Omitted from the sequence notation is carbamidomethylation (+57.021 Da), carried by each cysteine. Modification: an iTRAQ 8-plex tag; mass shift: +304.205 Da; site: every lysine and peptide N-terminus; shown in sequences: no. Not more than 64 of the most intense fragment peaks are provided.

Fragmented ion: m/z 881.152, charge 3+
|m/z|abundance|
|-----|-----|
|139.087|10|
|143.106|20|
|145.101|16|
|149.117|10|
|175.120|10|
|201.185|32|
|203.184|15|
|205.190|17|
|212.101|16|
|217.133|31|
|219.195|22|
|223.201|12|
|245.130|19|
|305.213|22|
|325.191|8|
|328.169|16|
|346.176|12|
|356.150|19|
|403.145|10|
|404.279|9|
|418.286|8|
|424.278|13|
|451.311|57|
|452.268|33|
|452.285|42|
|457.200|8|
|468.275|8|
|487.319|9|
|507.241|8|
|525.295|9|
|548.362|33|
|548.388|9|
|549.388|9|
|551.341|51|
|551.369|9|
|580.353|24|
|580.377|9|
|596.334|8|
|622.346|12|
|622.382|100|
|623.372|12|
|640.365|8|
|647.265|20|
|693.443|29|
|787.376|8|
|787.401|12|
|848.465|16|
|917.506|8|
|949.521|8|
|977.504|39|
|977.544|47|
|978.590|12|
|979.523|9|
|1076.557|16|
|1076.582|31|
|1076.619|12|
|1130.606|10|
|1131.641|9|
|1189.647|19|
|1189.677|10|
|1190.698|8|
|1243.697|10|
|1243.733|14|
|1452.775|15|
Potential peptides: {"FVAPEEVLPFTEGDILEK": "99%"}
Chemical formula: C109[13C]14H193N25[15N]2O36
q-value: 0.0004
Protein's organism: Felis catus
Measured neutral mass: 2640.434 Da
Interpreted peaks: 451.311: y1 | 580.353: y2 | 693.443: y3 | 978.590: y6 | 1452.775: y10 | 452.285: b1 | 551.341: b2 | 622.382: b3 | 848.465: b5 | 977.544: b6 | 1076.582: b7 | 1189.677: b8 | 452.268: y5-18(2+) | 596.334: y8-17(2+) | 424.278: a1 | 949.521: a6 | 346.176: int PFT | 403.145: int TEGD | 647.265: int PFTEGD | 305.213: cleaved tag

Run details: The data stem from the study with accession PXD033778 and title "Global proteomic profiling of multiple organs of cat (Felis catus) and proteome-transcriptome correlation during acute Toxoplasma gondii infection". Material from Felis catus was analysed. Conditions of this sample: time: 7 days post-infection. Cleaved with trypsin. The instrument used was TripleTOF 5600.